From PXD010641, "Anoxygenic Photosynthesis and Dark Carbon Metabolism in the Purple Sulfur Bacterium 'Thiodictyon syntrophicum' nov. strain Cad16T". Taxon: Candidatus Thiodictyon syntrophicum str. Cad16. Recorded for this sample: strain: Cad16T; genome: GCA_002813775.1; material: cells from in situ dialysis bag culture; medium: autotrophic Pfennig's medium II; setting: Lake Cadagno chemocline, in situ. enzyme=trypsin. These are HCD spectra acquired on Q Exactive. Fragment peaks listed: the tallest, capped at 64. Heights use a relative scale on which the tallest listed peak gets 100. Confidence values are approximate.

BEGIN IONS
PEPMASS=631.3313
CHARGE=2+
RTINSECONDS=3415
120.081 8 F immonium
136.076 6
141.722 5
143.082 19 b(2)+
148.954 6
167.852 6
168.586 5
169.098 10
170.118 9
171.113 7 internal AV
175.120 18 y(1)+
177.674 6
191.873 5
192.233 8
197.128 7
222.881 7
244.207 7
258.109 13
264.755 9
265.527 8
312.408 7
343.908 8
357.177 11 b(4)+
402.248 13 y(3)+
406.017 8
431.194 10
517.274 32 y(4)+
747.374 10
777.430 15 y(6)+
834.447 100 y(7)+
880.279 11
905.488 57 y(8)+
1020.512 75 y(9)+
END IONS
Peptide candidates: {"AAVDAGFIDQVR": "99%"}
PTMs: none
Monoisotopic mass: 1260.6463 Da
Mass error: +1.4 ppm
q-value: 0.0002
Measured neutral mass: 1260.648 Da
Order not shown by the fragments: F7-I8, Q10-V11